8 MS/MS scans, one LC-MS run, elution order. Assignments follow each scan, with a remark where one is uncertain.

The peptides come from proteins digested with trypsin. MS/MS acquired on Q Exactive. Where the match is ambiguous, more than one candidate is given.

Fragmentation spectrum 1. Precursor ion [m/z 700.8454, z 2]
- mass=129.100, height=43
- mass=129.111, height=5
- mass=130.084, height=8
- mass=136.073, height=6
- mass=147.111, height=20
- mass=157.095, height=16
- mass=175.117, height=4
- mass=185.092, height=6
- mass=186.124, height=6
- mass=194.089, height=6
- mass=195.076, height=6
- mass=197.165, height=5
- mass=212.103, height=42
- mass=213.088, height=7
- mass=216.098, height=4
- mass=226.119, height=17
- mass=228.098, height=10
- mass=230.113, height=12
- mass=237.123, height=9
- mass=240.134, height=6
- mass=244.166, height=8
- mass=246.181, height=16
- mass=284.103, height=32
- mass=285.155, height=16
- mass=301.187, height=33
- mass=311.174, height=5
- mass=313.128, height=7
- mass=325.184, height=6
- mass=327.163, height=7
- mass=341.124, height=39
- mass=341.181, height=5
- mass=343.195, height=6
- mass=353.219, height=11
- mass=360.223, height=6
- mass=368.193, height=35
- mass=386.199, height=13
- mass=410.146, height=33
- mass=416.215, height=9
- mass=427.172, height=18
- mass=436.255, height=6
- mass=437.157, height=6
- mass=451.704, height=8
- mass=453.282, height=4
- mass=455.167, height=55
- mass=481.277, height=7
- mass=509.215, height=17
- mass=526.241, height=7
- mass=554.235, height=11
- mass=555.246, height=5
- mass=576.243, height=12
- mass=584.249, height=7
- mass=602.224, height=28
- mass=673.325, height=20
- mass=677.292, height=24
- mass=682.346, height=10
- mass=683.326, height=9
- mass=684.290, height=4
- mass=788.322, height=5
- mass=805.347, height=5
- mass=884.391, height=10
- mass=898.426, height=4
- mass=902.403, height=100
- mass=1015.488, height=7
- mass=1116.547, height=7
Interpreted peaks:
* 147.111 = y1 +K
* 244.166 = y2 +P
* 301.187 = y3 +G
* 416.215 = y4 +D
* 576.243 = y5 +C[+57.0215]
* 677.292 = y6 +T
* 805.347 = y7 +Q
* 902.403 = y8 +P
* 451.704 = y8++
* 1015.488 = y9 +L
* 1116.547 = y10 +T
* 157.095 = b2 +GV
* 285.155 = b3 +Q
* 386.199 = b4 +T
* 130.084 = y1-NH3
* 788.322 = y7-NH3
* 884.391 = y8-H2O
* 368.193 = b4-H2O
* 481.277 = b5-H2O
* 129.100 = a2
* 212.103 = QT-H2O internal
* 226.119 = PQ internal
* 230.113 = QT internal
* 327.163 = PQT internal
* 343.195 = QTL internal
* 602.224 = PQTC[+57.0215]D internal
First choice: GVQTLPQTC[+57.0215]DGPK, probability 0.99

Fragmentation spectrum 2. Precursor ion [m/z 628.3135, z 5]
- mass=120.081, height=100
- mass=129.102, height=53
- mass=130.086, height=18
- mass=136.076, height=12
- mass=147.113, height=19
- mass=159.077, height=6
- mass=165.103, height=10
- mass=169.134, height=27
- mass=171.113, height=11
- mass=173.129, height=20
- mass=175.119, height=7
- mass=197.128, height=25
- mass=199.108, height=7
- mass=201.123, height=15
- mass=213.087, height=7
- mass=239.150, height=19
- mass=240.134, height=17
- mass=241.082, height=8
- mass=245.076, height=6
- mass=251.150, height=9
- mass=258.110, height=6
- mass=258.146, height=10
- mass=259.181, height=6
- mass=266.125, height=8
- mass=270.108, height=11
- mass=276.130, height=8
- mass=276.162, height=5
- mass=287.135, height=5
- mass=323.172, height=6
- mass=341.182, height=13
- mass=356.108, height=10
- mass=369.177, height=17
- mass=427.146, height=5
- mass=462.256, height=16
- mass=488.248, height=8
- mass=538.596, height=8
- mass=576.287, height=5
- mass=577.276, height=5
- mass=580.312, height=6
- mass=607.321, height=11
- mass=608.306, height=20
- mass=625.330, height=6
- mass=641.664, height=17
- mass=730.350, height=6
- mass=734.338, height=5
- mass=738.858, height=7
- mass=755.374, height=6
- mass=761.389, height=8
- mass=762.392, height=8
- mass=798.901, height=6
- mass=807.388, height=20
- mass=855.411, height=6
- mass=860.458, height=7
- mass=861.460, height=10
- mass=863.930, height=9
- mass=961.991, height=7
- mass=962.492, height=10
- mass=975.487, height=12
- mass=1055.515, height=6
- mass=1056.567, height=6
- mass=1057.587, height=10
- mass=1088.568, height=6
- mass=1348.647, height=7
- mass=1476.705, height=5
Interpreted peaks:
* 147.113 = y1 +K
* 462.256 = y4 +SVE
* 975.487 = y9
* 488.248 = y9++
* 1088.568 = y10 +I
* 1348.647 = y12 +EM
* 1476.705 = y13 +Q
* 738.858 = y13++
* 807.388 = y14++ +H
* 538.596 = y14+++
* 863.930 = y15++ +I
* 576.287 = y15+++
* 961.991 = y17++ +PV
* 641.664 = y17+++
* 625.330 = b6
* 129.102 = y1-H2O
* 130.086 = y1-NH3
* 258.146 = y2-H2O
* 730.350 = y13-NH3++
* 855.411 = y15-NH3++
* 239.150 = b2-H2O
* 240.134 = b2-NH3
* 120.081 = b2-H2O++
* 607.321 = b6-H2O
* 608.306 = b6-NH3
* 755.374 = b7-NH3
* 169.134 = PV-CO internal
* 171.113 = IG internal
* 197.128 = PV internal
* 213.087 = PD internal
* 245.076 = ED internal
* 251.150 = IH internal
* 258.110 = QE internal
* 266.125 = HQ internal
* 270.108 = PDG internal
* 341.182 = KPD internal
* 369.177 = PDGV internal
* 962.492 = y17++ iso1
First choice: QKPDGVFQEDAPVIHQEMIGGQRN[+0.9840]SVEK, probability 0.80

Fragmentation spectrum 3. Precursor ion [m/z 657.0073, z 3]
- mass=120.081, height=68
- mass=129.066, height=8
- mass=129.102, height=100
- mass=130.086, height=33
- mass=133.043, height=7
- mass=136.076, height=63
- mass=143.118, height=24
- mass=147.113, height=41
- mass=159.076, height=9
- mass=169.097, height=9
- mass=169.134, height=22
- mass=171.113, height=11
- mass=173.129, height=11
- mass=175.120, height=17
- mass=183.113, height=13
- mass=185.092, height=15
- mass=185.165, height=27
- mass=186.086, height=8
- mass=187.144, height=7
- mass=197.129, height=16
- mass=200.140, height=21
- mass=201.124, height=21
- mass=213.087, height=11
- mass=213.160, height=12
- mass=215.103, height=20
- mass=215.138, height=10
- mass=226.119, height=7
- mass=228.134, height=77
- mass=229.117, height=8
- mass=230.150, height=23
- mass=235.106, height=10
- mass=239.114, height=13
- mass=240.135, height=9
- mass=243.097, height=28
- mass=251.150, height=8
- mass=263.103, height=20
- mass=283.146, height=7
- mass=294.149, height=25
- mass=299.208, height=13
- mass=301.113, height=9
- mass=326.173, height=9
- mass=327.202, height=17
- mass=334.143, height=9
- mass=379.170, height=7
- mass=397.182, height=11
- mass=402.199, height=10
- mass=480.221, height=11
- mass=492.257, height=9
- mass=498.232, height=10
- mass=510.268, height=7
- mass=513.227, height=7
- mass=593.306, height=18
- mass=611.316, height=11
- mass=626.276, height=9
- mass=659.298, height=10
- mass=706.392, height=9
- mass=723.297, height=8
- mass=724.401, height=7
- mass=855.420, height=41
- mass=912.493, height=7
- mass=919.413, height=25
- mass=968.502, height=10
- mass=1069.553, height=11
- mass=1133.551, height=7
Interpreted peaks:
* 147.113 = y1 +K
* 294.149 = y2 +M[+15.9949]
* 723.297 = y6
* 919.413 = y8 +PV
* 1133.551 = y10 +TL
* 228.134 = b3 +GGI
* 327.202 = b4 +V
* 129.102 = y1-H2O
* 130.086 = y1-NH3
* 230.150 = y2-CH4SO
* 402.199 = y4-CH4SO
* 659.298 = y6-CH4SO
* 855.420 = y8-CH4SO
* 968.502 = y9-CH4SO
* 1069.553 = y10-CH4SO
* 200.140 = a3
* 299.208 = a4
* 301.113 = QGN[+0.9840] internal
* 326.173 = PVE internal
* 397.182 = TGTH internal
* 626.276 = PVEQGN[+0.9840] internal
First choice: GGIVLTGTHTLPVEQGN[+0.9840]M[+15.9949]K, probability 0.75 / GGIVLTGTHTLPVEQ[+0.9840]GNM[+15.9949]K, probability 0.05

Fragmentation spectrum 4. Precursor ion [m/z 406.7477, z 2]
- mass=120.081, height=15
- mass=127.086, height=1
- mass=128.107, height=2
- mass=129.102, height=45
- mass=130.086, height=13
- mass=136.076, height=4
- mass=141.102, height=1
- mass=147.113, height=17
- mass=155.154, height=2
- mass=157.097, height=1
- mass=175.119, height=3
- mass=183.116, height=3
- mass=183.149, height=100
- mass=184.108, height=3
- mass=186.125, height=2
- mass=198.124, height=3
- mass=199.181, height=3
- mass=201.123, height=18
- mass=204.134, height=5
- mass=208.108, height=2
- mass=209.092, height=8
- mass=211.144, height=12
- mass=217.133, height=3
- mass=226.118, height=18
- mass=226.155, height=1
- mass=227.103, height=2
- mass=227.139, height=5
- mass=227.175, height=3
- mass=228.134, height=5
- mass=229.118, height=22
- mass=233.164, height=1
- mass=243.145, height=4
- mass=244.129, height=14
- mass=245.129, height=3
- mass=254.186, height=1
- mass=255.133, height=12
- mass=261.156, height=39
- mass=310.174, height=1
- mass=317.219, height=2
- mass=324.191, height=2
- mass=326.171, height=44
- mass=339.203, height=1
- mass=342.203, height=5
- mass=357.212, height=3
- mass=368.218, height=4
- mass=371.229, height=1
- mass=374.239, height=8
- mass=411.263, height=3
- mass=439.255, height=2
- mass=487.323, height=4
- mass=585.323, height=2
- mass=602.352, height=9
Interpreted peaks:
* 147.113 = y1 +K
* 261.156 = y2 +N
* 374.239 = y3 +I
* 487.323 = y4 +L
* 602.352 = y5 +D
* 211.144 = b2 +[+26.0157]-AL
* 326.171 = b3 +D
* 439.255 = b4 +L
* 129.102 = y1-H2O
* 130.086 = y1-NH3
* 243.145 = y2-H2O
* 244.129 = y2-NH3
* 357.212 = y3-NH3
* 585.323 = y5-NH3
* 183.149 = a2
* 411.263 = a4
* 199.181 = LI-CO internal
* 201.123 = LD-CO internal
* 227.175 = LI internal
* 228.134 = IN internal
* 229.118 = LD internal
* 342.203 = LDL internal
First choice: [+26.0157]-ALDLINK, probability 0.90

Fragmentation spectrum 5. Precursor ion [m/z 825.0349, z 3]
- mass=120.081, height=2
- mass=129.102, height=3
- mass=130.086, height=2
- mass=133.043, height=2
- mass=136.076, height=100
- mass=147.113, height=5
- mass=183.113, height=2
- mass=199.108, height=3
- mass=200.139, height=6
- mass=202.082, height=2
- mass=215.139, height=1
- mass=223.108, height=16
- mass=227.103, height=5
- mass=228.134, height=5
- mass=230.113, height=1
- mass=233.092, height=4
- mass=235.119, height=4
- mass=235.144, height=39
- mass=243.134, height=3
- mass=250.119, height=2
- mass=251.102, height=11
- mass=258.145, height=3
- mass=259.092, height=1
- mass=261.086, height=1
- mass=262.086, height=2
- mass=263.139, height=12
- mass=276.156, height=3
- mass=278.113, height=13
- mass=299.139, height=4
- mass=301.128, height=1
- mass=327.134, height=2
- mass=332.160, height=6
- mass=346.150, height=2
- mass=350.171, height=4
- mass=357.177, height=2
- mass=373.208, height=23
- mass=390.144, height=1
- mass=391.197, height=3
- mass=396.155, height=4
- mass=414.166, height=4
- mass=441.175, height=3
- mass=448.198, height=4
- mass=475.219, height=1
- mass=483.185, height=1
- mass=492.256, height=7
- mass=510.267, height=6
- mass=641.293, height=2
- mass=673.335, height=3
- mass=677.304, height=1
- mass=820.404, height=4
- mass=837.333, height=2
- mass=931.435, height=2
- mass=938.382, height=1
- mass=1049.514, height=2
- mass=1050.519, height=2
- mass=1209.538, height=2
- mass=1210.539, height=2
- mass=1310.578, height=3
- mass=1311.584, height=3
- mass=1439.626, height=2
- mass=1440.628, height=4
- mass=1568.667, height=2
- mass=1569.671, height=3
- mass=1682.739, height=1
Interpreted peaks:
* 147.113 = y1 +K
* 276.156 = y2 +E
* 373.208 = y3 +P
* 510.267 = y4 +H
* 673.335 = y5 +Y
* 820.404 = y6 +F
* 1049.514 = y8 +TQ
* 1209.538 = y9 +C[+57.0215]
* 1310.578 = y10 +T
* 1439.626 = y11 +E
* 1568.667 = y12 +E
* 263.139 = b2 +VY
* 350.171 = b3 +S
* 129.102 = y1-H2O
* 130.086 = y1-NH3
* 258.145 = y2-H2O
* 492.256 = y4-H2O
* 931.435 = y7-NH3
* 332.160 = b3-H2O
* 235.144 = a2
* 199.108 = PE-CO internal
* 200.139 = NL-CO internal
* 215.139 = LE-CO internal
* 223.108 = YS-CO internal
* 227.103 = PE internal
* 228.134 = NL internal
* 230.113 = TQ internal
* 233.092 = YS-H2O internal
* 235.119 = HP internal
* 243.134 = LE internal
* 250.119 = YN-CO internal
* 251.102 = YS internal
* 259.092 = EE internal
* 262.086 = TC[+57.0215] internal
* 278.113 = YN internal
* 299.139 = YY-CO internal
* 301.128 = YH internal
* 327.134 = YY internal
* 357.177 = NLE internal
* 390.144 = C[+57.0215]TQ internal
* 391.197 = YNL internal
* 396.155 = YSY-H2O internal
* 414.166 = YSY internal
* 441.175 = YYN internal
* 448.198 = FYH internal
* 120.081 = imm(F)
* 133.043 = imm(C(cam))
* 136.076 = imm(Y)
* 1050.519 = y8 iso1
* 1210.539 = y9 iso1
* 1311.584 = y10 iso1
* 1440.628 = y11 iso1
* 1569.671 = y12 iso1
First choice: VYSYYNLEETC[+57.0215]TQFYHPEK with an M+2 precursor, probability 0.98

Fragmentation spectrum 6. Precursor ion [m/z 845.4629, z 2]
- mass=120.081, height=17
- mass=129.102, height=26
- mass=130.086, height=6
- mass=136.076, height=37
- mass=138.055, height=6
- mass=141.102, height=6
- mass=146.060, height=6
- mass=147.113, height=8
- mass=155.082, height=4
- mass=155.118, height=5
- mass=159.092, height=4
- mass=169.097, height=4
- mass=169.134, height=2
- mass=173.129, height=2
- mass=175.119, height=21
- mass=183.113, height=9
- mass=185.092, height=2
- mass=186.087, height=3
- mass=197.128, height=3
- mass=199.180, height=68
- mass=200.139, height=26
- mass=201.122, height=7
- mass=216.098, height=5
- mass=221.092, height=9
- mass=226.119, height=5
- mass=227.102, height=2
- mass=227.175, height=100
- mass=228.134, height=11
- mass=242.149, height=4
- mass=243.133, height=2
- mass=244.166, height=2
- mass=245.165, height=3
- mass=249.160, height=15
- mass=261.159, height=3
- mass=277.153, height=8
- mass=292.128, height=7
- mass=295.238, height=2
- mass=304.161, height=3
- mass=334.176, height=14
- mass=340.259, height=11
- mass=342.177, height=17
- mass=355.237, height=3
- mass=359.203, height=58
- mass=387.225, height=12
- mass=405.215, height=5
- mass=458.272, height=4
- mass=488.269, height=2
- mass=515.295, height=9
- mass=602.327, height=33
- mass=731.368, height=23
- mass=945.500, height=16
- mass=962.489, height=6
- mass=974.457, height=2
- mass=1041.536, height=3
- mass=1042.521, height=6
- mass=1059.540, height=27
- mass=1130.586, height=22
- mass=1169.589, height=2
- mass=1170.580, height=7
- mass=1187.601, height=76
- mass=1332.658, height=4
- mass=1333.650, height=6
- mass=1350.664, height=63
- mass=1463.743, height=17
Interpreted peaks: -
First choice: not identified

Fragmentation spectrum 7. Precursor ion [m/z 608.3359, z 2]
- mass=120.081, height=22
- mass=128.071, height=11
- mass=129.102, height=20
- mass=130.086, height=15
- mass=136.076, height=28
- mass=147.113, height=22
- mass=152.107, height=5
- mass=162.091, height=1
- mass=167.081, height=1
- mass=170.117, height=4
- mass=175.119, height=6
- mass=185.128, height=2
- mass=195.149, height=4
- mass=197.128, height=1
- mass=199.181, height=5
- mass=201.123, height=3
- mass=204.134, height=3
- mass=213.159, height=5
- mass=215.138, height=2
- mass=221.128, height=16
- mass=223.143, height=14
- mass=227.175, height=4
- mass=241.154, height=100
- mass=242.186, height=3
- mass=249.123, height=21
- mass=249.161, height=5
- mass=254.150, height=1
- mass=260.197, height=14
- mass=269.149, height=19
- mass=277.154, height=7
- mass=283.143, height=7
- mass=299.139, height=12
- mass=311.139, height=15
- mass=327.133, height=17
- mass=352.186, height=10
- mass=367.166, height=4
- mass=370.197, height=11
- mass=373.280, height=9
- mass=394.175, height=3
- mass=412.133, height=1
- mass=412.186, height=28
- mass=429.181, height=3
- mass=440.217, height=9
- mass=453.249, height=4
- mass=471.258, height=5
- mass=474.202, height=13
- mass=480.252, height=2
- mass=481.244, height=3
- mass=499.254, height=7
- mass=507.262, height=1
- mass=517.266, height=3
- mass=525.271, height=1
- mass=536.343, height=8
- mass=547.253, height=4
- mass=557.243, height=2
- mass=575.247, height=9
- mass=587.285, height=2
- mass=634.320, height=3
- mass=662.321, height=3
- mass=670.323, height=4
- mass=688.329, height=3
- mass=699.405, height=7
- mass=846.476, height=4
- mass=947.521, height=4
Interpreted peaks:
* 147.113 = y1 +K
* 260.197 = y2 +I
* 373.280 = y3 +L
* 536.343 = y4 +Y
* 699.405 = y5 +Y
* 846.476 = y6 +F
* 947.521 = y7 +T
* 269.149 = b2 +[+26.0157]-EL
* 370.197 = b3 +T
* 517.266 = b4 +F
* 129.102 = y1-H2O
* 130.086 = y1-NH3
* 242.186 = y2-H2O
* 352.186 = b3-H2O
* 499.254 = b4-H2O
* 662.321 = b5-H2O
* 128.071 = a1
* 241.154 = a2
* 197.128 = LT-H2O internal
* 199.181 = LI-CO internal
* 215.138 = LT internal
* 221.128 = TF-CO internal
* 227.175 = LI internal
* 249.123 = TF internal
* 249.161 = YL-CO internal
* 277.154 = YL internal
* 283.143 = FY-CO internal
* 299.139 = YY-CO internal
* 311.139 = FY internal
* 327.133 = YY internal
* 394.175 = TFY-H2O internal
* 412.186 = TFY internal
* 440.217 = YYL internal
* 474.202 = FYY internal
* 525.271 = LTFY internal
* 575.247 = TFYY internal
* 587.285 = FYYL internal
* 120.081 = imm(F)
* 136.076 = imm(Y)
First choice: [+26.0157]-ELTFYYLIK, probability 0.85

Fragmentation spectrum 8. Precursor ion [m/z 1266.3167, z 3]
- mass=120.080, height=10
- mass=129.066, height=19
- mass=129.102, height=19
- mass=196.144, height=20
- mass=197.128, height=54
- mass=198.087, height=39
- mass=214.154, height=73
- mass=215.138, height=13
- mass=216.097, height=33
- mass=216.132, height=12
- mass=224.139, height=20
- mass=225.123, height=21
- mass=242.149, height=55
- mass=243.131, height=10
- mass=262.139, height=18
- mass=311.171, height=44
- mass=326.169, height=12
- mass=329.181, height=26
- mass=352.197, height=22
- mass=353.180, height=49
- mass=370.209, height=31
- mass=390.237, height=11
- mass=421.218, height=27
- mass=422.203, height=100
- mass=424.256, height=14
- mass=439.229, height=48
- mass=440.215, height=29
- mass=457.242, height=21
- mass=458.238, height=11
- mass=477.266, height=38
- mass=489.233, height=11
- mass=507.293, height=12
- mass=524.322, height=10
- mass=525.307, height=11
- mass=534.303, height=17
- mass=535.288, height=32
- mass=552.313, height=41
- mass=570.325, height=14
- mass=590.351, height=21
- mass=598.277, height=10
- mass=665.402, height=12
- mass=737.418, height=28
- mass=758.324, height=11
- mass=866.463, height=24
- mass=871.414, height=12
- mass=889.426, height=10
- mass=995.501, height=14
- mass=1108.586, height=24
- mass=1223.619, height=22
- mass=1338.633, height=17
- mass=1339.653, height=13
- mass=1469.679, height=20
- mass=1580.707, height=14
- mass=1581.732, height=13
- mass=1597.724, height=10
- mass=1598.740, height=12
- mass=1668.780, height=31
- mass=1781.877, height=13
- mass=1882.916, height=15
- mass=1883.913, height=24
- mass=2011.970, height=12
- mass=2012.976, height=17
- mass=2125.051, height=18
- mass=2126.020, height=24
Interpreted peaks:
* 262.139 = y2 +DK
* 390.237 = y3 +K
* 477.266 = y4 +S
* 590.351 = y5 +L
* 737.418 = y6 +F
* 866.463 = y7 +E
* 995.501 = y8 +E
* 1108.586 = y9 +L
* 1223.619 = y10 +D
* 1338.633 = y11 +D
* 1469.679 = y12 +M
* 1597.724 = y13 +Q
* 1668.780 = y14 +A
* 1781.877 = y15 +L
* 1882.916 = y16 +T
* 2011.970 = y17 +E
* 2125.051 = y18 +L
* 242.149 = b2 +QI
* 370.209 = b3 +Q
* 457.242 = b4 +S
* 570.325 = b5 +I
* 129.102 = y1-H2O
* 1580.707 = y13-NH3
* 224.139 = b2-H2O
* 225.123 = b2-NH3
* 352.197 = b3-H2O
* 353.180 = b3-NH3
* 439.229 = b4-H2O
* 440.215 = b4-NH3
* 552.313 = b5-H2O
* 665.402 = b6-H2O
* 214.154 = a2
* 197.128 = IT-H2O internal
* 198.087 = QS-H2O internal
* 215.138 = IT internal
* 216.097 = QS internal
* 311.171 = IQS-H2O internal
* 329.181 = IQS internal
* 120.080 = imm(F)
* 1598.740 = y13 iso1
* 1883.913 = y16 iso1
* 2012.976 = y17 iso1
First choice: QIQSIITATSANTELVLETLAQMDDLEEFLSKDK with an M+2 precursor, probability 0.98